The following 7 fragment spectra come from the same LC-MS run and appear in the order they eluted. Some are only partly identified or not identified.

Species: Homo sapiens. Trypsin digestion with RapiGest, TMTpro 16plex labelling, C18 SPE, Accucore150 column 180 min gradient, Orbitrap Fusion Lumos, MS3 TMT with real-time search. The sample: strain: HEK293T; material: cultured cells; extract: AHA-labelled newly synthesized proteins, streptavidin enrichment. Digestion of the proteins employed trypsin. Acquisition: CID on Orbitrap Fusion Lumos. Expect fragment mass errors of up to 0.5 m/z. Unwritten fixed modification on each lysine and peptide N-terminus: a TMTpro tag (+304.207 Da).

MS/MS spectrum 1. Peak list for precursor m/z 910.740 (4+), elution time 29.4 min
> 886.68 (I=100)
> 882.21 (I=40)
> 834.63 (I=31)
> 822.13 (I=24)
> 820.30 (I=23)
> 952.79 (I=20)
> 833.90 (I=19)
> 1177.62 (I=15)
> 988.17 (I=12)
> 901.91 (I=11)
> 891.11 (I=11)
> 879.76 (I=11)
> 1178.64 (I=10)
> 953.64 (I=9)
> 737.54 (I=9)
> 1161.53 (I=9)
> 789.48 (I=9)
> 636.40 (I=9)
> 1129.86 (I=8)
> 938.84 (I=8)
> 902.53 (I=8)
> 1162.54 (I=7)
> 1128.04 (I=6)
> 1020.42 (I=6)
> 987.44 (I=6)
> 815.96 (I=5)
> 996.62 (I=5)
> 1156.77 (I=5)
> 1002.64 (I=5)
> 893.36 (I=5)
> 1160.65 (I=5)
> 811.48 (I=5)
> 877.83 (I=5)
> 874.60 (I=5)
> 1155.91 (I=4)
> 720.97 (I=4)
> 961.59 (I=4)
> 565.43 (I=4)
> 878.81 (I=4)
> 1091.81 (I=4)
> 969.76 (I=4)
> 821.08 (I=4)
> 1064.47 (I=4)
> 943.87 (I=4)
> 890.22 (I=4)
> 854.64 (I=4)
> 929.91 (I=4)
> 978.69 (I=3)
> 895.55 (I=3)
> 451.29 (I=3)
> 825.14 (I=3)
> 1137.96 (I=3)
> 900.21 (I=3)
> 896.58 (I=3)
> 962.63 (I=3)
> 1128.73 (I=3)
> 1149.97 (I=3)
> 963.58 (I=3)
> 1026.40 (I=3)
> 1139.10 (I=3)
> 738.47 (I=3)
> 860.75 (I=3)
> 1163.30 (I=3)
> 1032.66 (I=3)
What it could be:
1. STAQQELDGKPAS[+79.9663]PTPVIVASHTANK - 70%
2. STAQQELDGKPASPT[+79.9663]PVIVASHTANK - 25%
Peak labels (first sequence):
- 451.29: y1
- 565.43: y2
- 636.40: y3
- 737.54: y4
- 738.47: y4 isotope
- 820.30: y13 2+ or b5
- 822.13: y18 3+
- 833.90: b10 2+
- 874.60: y5
- 882.21: b11 2+
- 886.68: prec-H3PO4 4+
- 952.79: b13-H3PO4 2+
- 961.59: y6
- 962.63: y6 isotope
- 1032.66: y7
- 1177.62: b8
- 1178.64: b8 isotope

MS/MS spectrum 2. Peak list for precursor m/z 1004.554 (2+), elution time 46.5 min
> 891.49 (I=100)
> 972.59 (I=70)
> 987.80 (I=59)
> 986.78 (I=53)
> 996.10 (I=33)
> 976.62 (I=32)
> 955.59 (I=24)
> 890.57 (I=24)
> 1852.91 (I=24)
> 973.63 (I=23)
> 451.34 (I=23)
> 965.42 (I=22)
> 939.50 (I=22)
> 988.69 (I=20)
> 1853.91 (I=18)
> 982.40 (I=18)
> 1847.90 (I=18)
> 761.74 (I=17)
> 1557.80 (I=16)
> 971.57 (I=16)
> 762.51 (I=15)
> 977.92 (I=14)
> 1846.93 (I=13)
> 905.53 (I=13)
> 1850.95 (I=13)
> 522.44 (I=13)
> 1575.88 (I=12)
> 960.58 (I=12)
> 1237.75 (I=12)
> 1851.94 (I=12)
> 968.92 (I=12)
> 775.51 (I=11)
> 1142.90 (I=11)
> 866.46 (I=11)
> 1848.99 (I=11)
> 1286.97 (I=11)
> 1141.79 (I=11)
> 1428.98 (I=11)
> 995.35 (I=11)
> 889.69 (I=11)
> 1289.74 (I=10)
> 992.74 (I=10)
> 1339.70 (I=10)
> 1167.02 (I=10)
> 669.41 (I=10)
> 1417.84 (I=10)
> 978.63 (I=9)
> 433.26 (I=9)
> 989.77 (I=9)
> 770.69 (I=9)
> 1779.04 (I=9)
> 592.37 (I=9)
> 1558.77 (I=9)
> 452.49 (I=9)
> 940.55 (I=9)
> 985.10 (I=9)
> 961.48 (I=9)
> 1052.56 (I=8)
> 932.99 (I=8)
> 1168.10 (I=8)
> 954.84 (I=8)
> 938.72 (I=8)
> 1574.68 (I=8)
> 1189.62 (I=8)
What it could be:
1. QSAQFWNATFAK picked at isotope +1 - 90%
Peak labels:
- 433.26: b1
- 451.34: y1
- 452.49: y1 isotope
- 522.44: y2
- 669.41: y3
- 770.69: y4
- 866.46: b5
- 955.59: y6
- 995.35: prec-H2O 2+
- 1052.56: b6
- 1141.79: y7
- 1237.75: b8
- 1557.80: y11-NH3
- 1558.77: y11-NH3 isotope
- 1574.68: y11

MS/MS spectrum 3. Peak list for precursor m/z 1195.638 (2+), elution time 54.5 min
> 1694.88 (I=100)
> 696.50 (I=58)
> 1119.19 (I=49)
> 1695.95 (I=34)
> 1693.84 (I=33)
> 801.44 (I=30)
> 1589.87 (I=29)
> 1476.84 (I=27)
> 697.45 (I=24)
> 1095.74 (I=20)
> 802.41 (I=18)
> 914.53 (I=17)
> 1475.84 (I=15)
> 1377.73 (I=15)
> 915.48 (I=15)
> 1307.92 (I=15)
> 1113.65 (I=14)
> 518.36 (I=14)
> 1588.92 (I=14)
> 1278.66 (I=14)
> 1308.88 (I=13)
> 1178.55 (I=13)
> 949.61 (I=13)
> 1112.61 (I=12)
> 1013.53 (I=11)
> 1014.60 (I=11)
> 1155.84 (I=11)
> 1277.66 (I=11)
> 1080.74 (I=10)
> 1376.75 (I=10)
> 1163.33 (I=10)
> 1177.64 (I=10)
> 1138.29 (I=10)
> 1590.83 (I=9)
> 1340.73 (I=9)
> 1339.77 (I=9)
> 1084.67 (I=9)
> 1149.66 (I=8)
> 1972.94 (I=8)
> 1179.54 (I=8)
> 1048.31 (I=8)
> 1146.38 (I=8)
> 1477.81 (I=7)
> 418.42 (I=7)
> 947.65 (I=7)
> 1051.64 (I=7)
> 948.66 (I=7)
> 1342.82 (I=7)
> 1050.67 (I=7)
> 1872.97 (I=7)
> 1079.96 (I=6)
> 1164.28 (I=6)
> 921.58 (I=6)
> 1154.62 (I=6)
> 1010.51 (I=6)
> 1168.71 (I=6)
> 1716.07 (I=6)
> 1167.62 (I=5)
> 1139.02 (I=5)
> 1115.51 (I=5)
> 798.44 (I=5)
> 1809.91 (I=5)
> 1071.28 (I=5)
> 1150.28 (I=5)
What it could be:
1. IYDPQEGAVVVLPADSQQR picked at isotope +1 - 55%
2. IYDPQ[+0.9840]EGAVVVLPADSQQR - 40%
Peak labels (first sequence):
- 418.42: b1
- 518.36: y4
- 696.50: b3
- 697.45: b3 isotope
- 801.44: y7
- 802.41: y7 isotope
- 914.53: y8
- 921.58: b5
- 1013.53: y9
- 1050.67: b6
- 1112.61: y10
- 1178.55: b8
- 1179.54: b8 isotope
- 1277.66: b9
- 1339.77: y13
- 1340.73: y13 isotope
- 1376.75: b10
- 1475.84: b11
- 1588.92: b12
- 1693.84: y16

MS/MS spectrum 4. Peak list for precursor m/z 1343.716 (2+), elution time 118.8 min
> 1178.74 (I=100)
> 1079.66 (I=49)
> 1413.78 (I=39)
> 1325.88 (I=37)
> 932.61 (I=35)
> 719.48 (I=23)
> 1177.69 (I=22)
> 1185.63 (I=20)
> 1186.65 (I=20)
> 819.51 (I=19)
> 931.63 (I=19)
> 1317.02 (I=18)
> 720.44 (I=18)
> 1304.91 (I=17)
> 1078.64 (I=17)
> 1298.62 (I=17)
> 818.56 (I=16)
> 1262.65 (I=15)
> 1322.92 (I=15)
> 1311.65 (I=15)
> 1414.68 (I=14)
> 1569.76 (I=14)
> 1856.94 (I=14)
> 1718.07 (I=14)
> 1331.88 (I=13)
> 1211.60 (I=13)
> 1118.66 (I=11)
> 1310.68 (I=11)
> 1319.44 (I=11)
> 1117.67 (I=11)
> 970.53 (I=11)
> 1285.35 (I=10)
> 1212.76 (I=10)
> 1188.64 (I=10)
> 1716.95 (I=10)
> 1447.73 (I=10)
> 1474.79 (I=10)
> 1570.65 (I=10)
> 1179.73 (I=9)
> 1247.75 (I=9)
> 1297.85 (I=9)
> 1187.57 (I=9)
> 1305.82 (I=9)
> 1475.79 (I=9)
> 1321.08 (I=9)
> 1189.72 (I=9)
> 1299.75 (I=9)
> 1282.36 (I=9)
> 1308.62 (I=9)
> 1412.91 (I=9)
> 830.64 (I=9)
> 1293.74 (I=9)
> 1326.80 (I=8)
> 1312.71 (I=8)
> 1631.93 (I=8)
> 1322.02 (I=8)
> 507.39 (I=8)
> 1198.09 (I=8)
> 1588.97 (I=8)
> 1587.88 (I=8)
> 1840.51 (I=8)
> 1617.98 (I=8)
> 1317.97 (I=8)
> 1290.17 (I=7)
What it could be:
1. NALNIGMVEEVLQ[+0.9840]SSDETK - 70%
2. NALNIGMVEEVLQSSDETK picked at isotope +1 - 10%
Peak labels (first sequence):
- 830.64: b5
- 970.53: y6
- 1117.67: b8
- 1293.74: y9-H2O
- 1311.65: y9
- 1312.71: y9 isotope
- 1474.79: b11
- 1475.79: b11 isotope
- 1569.76: y11
- 1570.65: y11 isotope
- 1587.88: b12
- 1588.97: b12 isotope
- 1716.95: b13
- 1856.94: y14

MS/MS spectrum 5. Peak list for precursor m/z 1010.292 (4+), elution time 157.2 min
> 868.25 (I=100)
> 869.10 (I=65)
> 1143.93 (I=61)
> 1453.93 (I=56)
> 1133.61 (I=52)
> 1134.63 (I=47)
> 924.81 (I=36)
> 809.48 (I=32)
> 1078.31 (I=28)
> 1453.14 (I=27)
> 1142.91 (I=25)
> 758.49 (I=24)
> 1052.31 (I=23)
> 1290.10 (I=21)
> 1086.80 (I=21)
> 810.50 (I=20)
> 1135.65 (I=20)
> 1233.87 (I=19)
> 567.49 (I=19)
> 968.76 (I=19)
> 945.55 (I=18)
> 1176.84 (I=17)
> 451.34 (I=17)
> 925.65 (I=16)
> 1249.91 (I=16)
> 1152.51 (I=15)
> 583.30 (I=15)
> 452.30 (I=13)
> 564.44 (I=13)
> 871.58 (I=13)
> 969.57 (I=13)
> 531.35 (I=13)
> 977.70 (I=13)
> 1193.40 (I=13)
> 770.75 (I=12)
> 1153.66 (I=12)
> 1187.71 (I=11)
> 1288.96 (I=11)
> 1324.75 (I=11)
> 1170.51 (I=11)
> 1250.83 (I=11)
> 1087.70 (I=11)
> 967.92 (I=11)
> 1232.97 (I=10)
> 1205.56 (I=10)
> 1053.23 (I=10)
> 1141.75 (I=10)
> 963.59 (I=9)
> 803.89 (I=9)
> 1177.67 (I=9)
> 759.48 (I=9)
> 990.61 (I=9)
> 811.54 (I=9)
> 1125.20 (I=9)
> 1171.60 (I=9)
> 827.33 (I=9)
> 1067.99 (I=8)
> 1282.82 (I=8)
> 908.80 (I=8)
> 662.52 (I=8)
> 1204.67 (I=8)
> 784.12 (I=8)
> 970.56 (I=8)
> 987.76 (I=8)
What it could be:
1. FMPEPNLPPLVLYDATSLPAGADPQQVINIDQIR picked at isotope +1 - 65%
2. FMPEPN[+0.9840]LPPLVLYDATSLPAGADPQQVINIDQIR - 15%
3. FMPEPNLPPLVLYDATSLPAGADPQQ[+0.9840]VINIDQIR - 5%
Peak labels (first sequence):
- 531.35: y4
- 583.30: b2
- 662.52: y11 2+ or b3-H2O
- 758.49: y6
- 759.48: y6 isotope
- 784.12: y14 2+
- 809.48: b4
- 810.50: b4 isotope
- 868.25: y16 2+
- 871.58: y7
- 924.81: y17 2+
- 967.92: y18 2+
- 1086.80: b17-H2O 2+
- 1133.61: b7
- 1134.63: b7 isotope
- 1152.51: b18 2+
- 1193.40: y22 2+
- 1249.91: y23 2+
- 1453.14: y27 2+

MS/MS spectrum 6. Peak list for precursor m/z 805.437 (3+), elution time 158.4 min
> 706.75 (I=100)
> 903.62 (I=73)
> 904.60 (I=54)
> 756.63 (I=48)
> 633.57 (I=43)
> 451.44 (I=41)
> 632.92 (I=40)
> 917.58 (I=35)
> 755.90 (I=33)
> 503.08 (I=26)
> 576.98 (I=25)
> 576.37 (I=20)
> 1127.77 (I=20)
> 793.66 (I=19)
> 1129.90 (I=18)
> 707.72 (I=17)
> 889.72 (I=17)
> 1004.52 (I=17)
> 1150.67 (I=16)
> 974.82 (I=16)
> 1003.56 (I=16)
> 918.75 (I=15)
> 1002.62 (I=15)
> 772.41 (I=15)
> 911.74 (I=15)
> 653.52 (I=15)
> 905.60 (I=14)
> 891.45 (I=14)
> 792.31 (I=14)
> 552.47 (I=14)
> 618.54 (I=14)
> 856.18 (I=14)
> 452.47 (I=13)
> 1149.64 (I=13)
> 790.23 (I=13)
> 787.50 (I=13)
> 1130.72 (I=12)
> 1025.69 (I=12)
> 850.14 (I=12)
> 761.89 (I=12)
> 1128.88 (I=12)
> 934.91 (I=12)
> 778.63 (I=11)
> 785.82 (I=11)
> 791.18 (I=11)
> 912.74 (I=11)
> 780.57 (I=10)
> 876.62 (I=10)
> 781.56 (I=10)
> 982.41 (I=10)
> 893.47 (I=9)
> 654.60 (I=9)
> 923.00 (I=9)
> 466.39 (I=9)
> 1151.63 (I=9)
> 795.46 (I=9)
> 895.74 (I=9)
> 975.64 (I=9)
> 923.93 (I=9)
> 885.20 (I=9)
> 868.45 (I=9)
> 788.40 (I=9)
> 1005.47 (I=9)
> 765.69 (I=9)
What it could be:
1. MPDENIFLFVPNLIGYAR picked at isotope +1 - 90%
Peak labels:
- 466.39: y4
- 632.92: b8 2+
- 706.75: b9 2+
- 755.90: b10 2+
- 761.89: y13 2+
- 891.45: b5
- 903.62: y8
- 904.60: y8 isotope
- 974.82: b14 2+
- 1002.62: y9
- 1004.52: b6
- 1005.47: b6 isotope
- 1149.64: y10

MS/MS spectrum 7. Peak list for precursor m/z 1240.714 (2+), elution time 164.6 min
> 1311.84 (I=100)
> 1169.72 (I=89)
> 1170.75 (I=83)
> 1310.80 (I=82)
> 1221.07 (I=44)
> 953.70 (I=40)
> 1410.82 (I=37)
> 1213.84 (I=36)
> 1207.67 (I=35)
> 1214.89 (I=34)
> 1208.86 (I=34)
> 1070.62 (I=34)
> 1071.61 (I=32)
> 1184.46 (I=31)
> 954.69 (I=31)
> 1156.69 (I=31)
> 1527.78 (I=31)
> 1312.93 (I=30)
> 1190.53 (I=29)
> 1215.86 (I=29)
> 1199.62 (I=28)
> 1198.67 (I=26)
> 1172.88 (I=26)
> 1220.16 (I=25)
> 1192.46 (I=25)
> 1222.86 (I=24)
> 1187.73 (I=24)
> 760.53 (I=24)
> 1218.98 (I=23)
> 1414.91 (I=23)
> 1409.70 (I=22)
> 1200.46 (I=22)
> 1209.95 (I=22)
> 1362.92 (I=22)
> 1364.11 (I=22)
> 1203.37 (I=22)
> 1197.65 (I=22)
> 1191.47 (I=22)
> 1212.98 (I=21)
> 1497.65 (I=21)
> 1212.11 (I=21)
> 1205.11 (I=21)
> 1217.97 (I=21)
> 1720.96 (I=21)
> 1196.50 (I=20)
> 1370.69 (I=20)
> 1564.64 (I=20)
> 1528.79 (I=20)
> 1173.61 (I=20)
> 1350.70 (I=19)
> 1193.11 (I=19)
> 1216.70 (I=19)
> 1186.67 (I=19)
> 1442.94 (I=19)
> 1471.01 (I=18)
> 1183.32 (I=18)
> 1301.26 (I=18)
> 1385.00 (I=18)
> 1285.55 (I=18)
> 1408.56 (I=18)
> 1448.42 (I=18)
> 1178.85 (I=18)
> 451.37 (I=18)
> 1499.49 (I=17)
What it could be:
1. NLIDYFVPFLPLEYK picked at isotope +1 - 60%
2. N[+0.9840]LIDYFVPFLPLEYK - 5%
Peak labels (first sequence):
- 451.37: y1
- 760.53: b4
- 953.70: y5
- 954.69: y5 isotope
- 1070.62: b6
- 1169.72: b7
- 1170.75: b7 isotope
- 1213.84: y7
- 1214.89: y7 isotope
- 1310.80: y8